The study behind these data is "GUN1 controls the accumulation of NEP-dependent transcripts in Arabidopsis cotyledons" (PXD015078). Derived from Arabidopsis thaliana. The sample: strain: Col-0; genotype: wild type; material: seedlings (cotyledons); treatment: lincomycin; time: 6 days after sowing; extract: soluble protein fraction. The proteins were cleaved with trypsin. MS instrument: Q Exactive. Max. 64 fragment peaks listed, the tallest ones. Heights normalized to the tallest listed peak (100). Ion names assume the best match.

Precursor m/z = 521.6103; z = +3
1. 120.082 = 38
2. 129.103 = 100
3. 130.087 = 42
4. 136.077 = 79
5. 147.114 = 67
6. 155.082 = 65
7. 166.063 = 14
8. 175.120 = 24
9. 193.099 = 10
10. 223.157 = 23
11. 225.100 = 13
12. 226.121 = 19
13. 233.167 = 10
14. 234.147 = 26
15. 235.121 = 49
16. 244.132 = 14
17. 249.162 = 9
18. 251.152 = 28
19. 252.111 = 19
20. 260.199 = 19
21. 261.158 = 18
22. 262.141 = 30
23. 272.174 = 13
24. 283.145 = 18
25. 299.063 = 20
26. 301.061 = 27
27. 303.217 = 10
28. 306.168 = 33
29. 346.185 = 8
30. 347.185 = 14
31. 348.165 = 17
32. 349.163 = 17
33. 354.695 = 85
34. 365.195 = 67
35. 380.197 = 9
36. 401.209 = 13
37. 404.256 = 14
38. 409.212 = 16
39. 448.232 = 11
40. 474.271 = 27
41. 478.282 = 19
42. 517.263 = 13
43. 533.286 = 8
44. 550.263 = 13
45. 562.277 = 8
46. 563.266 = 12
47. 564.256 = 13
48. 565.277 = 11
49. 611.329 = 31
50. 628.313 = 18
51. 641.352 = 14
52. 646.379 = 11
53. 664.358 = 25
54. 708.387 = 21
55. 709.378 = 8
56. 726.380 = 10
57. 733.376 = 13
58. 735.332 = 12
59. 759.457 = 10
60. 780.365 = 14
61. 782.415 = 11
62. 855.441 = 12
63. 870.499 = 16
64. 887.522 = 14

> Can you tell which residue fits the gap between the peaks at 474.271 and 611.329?
With a residue mass of 137.059, histidine (H) matches the gap of 137.058.

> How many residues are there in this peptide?
13 amino acid residues.

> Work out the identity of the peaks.
* 147.114 = y1 +K
* 261.158 = y2 +N
* 474.271 = y4 +NV
* 611.329 = y5 +H
* 306.168 = y5^2+
* 708.387 = y6 +P
* 354.695 = y6^2+
* 365.195 = b3 +LNH
* 478.282 = b4 +I
* 641.352 = b5 +Y
* 855.441 = b7 +VD
* 129.103 = y1-H2O
* 130.087 = y1-NH3
* 244.132 = y2-NH3
* 346.185 = y6-NH3^2+
* 347.185 = b3-H2O
* 348.165 = b3-NH3
* 349.163 = int(PHN)
* 448.232 = int(PHNV)
* 562.277 = int(PHNVN)
* 136.077 = Imm-Y

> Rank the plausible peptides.
LNHIYVDPHNVNK, high

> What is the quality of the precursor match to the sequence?
Calculation gives m/z 521.6073, hence an error of +5.7 ppm.